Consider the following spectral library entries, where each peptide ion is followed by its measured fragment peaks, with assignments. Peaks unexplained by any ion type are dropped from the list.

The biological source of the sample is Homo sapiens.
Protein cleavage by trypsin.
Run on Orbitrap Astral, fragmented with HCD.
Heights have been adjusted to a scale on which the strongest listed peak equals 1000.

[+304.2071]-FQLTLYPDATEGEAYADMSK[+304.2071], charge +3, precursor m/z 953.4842
(136.075) 641 = immonium Y
(185.092) 83 = int. PD-CO
(187.071) 89 = int. DA
(207.112) 135 = int. AY-CO
(213.086) 311 = int. PD
(231.097) 99 = int. TE
(235.107) 70 = int. AY
(258.108) 78 = int. GEA
(284.123) 351 = int. PDA
(305.213) 134 = tag ion
(350.135) 144 = int. YAD
(376.148) 73 = int. YPD
(385.169) 116 = int. PDAT
(451.319) 657 = y1
(452.283) 300 = b1
(538.350) 606 = y2
(580.344) 298 = b2
(665.432) 108 = a3
(669.390) 358 = y3
(693.422) 465 = b3
(776.462) 306 = b4-H2O
(784.418) 339 = y4
(794.472) 568 = b4
(855.454) 534 = y5
(879.559) 128 = a5
(889.543) 244 = b5-H2O
(907.555) 998 = b5
(947.479) 59 = parent-H2O(3+)
(1018.517) 174 = y6
(1042.623) 259 = a6
(1070.617) 1000 = b6
(1089.559) 128 = y7
(1282.698) 64 = b8
Estimated confidence: 0.99